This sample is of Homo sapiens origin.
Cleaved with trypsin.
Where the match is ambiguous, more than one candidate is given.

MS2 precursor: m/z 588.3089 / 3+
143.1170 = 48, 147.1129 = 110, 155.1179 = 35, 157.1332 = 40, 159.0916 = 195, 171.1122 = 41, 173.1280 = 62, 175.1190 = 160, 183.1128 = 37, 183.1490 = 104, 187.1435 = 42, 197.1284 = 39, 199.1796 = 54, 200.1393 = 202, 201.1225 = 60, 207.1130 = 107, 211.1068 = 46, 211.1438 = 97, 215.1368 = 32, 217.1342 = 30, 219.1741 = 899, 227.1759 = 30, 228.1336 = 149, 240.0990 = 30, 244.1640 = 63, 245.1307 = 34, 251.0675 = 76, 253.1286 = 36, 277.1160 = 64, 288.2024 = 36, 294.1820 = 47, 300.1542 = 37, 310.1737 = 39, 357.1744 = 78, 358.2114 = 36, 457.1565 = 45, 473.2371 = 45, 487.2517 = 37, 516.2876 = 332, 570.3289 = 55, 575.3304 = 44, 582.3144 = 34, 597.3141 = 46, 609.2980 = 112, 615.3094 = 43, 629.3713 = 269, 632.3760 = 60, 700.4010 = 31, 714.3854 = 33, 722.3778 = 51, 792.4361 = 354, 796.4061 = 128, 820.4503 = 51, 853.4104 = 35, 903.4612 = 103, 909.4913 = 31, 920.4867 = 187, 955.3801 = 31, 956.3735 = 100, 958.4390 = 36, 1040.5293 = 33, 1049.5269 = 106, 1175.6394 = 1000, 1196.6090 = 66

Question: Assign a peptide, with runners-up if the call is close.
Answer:
1) NLEPLFEQYINNLR 99%

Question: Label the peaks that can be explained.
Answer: 175.1190 is y1; 200.1393 is a2; 211.1068 is b2-NH3; 228.1336 is b2; 288.2024 is y2; 357.1744 is b3; 358.2114 is int(PLF); 487.2517 is int(EPLF); 516.2876 is y4; 582.3144 is precursor-H2O 3+; 615.3094 is int(PLFEQ); 629.3713 is y5; 714.3854 is b6; 792.4361 is y6; 903.4612 is y7-NH3; 920.4867 is y7; 1049.5269 is y8; 1196.6090 is y9

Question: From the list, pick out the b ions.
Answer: b2, b3 and b6.

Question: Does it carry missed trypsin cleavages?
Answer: No site was missed.

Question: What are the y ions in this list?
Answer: y1, y2, y4, y5, y6, y7, y8 and y9.

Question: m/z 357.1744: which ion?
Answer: That peak, m/z 357.1744, is b3: the first 3 residues (NLE), charge 1+.